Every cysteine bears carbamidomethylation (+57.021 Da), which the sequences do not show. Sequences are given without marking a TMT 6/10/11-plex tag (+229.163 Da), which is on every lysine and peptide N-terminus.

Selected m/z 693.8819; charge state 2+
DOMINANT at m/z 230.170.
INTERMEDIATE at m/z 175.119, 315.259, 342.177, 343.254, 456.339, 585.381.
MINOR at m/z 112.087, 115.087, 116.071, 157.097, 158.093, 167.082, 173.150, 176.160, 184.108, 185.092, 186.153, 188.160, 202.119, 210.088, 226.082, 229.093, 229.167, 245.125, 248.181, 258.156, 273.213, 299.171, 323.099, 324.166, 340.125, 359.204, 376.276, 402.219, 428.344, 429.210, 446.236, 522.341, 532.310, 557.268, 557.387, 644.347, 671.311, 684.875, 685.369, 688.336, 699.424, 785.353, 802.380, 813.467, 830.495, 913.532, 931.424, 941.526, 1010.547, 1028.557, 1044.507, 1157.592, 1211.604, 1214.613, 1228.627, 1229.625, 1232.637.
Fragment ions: {"imm. R-NH3": 112.09, "int(SP-CO)": 157.10, "y1-NH3": 158.09, "int(SP-H2O)": 167.08, "y1": 175.12, "int(SP)": 185.09, "int(NN)": 229.09, "tag ion": 230.17, "y2-NH3": 245.13, "a1": 315.26, "y3-NH3": 342.18, "b1": 343.25, "y3": 359.20, "a2": 428.34, "y4-NH3": 429.21, "y4": 446.24, "b2": 456.34, "y5-NH3": 557.27, "a3": 557.39, "b3": 585.38, "y6-NH3": 671.31, "p-H2O 2+": 684.88, "p-NH3 2+": 685.37, "y6": 688.34, "b4": 699.42, "y7-NH3": 785.35, "y7": 802.38, "b5": 813.47, "a6": 913.53, "y8": 931.42, "b6": 941.53, "b7-H2O": 1010.55, "b7": 1028.56, "y9": 1044.51}
Suggested sequence: LLENNQSPSR (high, 99%)
Molecular formula: C55[13C]4H100N17[15N]O20
Calculated monoisotopic mass: 1385.7466 Da
Matched intensity: 74%
Bond coverage: 8 of 9
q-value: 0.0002
Neutral mass: 1385.749 Da
Residues whose order the peaks leave open: P8-S9

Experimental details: The enzyme used for digestion was trypsin. These are HCD spectra acquired on Q Exactive HF.